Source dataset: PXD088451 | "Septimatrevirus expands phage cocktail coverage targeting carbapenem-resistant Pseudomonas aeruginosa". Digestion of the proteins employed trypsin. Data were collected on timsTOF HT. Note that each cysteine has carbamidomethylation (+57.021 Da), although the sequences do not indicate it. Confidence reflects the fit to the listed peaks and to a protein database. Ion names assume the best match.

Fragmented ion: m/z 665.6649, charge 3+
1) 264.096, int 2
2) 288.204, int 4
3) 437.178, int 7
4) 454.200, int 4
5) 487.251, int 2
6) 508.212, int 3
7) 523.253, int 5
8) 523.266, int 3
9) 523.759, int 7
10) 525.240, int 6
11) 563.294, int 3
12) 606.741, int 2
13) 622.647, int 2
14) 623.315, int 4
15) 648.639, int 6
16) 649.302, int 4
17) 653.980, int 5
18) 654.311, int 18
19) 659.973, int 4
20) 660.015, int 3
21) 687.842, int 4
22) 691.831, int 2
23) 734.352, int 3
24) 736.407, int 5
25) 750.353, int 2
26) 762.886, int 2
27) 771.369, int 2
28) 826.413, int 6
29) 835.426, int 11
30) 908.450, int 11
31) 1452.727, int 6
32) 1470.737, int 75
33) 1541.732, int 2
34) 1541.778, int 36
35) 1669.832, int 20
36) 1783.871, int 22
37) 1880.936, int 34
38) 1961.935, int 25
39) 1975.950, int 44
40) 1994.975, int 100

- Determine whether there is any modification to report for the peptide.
  No, none.

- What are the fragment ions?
  288.204 is y2 +LR | 736.407 is y6 | 908.450 is y8 +GD | 523.253 is y9(2+) +H | 623.315 is y11(2+) +SI | 1470.737 is y13 +PQ | 1541.778 is y14 +A | 1669.832 is y15 +Q | 835.426 is y15(2+) | 1783.871 is y16 +N | 1880.936 is y17 +P | 454.200 is b4 | 525.240 is b5 +A | 750.353 is b7 +PQ | 1452.727 is y13-18 | 762.886 is y14-17(2+) | 826.413 is y15-18(2+) | 437.178 is b4-17 | 508.212 is b5-17 | 1994.975 is parent | 563.294 is int PQSIH

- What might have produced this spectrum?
  1. NPNQAPQSIHGDGYVELR: 0.99

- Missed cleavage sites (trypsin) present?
  No.

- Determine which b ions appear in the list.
  b4, b5 and b7.

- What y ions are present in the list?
  y2, y6, y8, y9, y11, y13, y14, y15, y16 and y17.